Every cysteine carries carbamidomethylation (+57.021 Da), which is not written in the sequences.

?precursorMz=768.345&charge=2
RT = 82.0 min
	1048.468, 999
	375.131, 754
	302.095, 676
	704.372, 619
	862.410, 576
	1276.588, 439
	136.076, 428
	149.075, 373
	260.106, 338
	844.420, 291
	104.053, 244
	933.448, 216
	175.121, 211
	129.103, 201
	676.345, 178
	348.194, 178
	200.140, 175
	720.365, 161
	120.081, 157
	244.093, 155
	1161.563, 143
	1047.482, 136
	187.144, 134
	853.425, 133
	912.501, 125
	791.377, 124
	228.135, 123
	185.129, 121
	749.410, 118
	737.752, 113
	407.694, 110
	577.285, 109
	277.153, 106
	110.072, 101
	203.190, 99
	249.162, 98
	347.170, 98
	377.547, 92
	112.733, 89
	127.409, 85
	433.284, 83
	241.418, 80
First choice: MQDLN[Deamidated]AADVEAAMR
Confidence: 0.98
Next best: none in contention
Chemical formula: C61H102N18O24S2 | Matched intensity: 46% | Cleavages seen: 9 of 13
Labelled peaks: 104.053: imm. M, 175.121: y1, 244.093: internal QD, 260.106: b2, 375.131: b3, 577.285: y5, 676.345: y6, 791.377: y7, 862.410: y8, 933.448: y9, 1048.468: y10, 1161.563: y11, 1276.588: y12

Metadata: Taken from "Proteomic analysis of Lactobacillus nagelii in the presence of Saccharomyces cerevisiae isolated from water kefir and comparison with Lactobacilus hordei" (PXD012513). Sample details: organism: Liquorilactobacillus hordei; strain: TMW 1.1822; material: whole culture cells; treatment: none (single culture); time: 10 hour; medium: water kefir medium. Protease used: trypsin. Recorded with HCD fragmentation (instrument: Q Exactive HF).